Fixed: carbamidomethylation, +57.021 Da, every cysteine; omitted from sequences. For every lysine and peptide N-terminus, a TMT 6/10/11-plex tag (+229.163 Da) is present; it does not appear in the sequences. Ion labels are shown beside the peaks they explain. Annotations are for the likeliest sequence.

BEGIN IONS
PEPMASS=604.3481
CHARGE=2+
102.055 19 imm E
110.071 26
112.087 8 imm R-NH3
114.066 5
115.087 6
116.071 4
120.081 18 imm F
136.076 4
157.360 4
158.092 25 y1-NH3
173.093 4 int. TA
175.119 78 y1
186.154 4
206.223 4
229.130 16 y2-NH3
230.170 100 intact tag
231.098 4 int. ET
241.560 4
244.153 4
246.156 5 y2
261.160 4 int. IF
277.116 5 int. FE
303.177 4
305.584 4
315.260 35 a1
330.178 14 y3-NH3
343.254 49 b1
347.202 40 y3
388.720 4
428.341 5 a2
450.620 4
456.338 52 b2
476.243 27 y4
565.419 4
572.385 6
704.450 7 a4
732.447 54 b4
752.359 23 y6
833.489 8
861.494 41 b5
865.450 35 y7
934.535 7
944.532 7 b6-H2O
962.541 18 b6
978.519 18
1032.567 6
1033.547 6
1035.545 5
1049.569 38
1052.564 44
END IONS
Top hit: LIFEETAR
Conf.: 0.99
Also possible: n/a
Mods: only the fixed ones | Chemical formula: C52[13C]4H91N12[15N]O16 | Monoisotopic mass: 1206.6811 Da | Error: +0.4 ppm | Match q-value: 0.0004 | Protein: Mitogen-activated protein kinase 1 (MAPK1, P28482) | Position in protein: 346-353 | Protein's organism: Homo sapiens | Cleavage: one end was not made by the enzyme

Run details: The sample was prepared from Homo sapiens. Sample conditions: material: lysate mix of HEK293, K-562, HepG2 cells and placenta; method: kinobeads pull-down, TMT labelled. The digestion used trypsin.